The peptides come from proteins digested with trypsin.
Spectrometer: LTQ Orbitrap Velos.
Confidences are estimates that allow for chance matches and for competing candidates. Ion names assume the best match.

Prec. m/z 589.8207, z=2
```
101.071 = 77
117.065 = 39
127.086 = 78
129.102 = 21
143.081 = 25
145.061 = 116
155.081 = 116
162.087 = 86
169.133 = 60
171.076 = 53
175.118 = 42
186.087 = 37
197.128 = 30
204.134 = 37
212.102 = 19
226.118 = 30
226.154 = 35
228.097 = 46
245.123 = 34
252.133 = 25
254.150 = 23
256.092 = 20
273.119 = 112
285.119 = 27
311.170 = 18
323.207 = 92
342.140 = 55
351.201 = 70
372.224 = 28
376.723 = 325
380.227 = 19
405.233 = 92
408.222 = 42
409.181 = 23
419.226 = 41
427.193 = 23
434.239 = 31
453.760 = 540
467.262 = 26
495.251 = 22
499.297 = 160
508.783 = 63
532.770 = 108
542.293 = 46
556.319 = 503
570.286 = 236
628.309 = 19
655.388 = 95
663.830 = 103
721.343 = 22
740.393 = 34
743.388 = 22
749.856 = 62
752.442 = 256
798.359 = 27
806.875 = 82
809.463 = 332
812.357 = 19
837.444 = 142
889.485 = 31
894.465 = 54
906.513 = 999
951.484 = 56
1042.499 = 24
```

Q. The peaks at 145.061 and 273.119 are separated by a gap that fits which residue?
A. The peaks are 128.058 apart, matching glutamine (Q) with residue mass 128.059.

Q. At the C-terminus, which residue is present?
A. Arginine (R).

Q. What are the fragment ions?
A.
- y1, 175.118
- y5, 499.297
- y6, 556.319
- y7, 655.388
- y8, 752.442
- y8^2, 376.723
- y9, 809.463
- y9^2, 405.233
- y10, 906.513
- y10^2, 453.760
- b2, 145.061
- b3, 273.119
- b5, 427.193
- y10-NH3, 889.485
- b3-NH3, 256.092
- b5-H2O, 409.181
- a2, 117.065
- a3, 245.123
- int PG-CO, 127.086
- int PG, 155.081
- int PV-CO, 169.133
- int GQ, 186.087
- int PV, 197.128
- int QP, 226.118
- int PGP, 252.133
- int GPV, 254.150
- int GPVG, 311.170
- int PGPV, 351.201
- int PGPVG, 408.222
- Imm-Q, 101.071

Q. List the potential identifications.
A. SGQPGPVGPAGVR
Reliability: strong, 90%

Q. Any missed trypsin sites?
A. No.

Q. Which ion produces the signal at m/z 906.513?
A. The m/z 906.513 peak is y10, meaning the last 10 residues (PGPVGPAGVR), charge 1+.

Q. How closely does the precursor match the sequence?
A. Theory gives m/z 589.8175; the error is then +5.5 ppm.